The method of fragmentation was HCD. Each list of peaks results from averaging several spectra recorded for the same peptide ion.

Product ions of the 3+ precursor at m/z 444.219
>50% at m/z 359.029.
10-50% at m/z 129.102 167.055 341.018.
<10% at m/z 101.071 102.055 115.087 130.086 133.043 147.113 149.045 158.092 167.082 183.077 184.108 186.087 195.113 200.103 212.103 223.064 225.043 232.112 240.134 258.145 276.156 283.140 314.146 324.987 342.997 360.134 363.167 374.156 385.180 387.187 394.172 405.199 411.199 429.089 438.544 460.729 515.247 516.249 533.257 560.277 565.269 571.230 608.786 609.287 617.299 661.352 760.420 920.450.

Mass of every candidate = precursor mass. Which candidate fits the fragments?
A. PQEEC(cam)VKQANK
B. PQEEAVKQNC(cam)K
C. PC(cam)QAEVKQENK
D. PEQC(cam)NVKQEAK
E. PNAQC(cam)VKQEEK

E, that is, PNAQC(cam)VKQEEK. b and y ions matched: 2 for A, 2 for B, 2 for C, 2 for D and 14 for E.

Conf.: 99%
Peaks accounted for:
y1: 147.113
y2: 276.156
y3: 405.199
y4: 533.257
y5: 661.352
y6: 760.420
y7: 920.450
y7 2+: 460.729
y9 2+: 560.277
y10 2+: 617.299
b2: 212.103
b3: 283.140
b4: 411.199
b5: 571.230
y1-H2O: 129.102
y1-NH3: 130.086
y2-H2O: 258.145
y3-H2O: 387.187
y4-H2O: 515.247
y10-NH3 2+: 608.786
b4-NH3: 394.172
a2: 184.108
p-NH3 3+: 438.544
internal NAQ: 314.146
internal AQC(cam): 360.134
imm(Q): 101.071
imm(E): 102.055
imm(C(cam)): 133.043
y10-NH3 2+ isotope: 609.287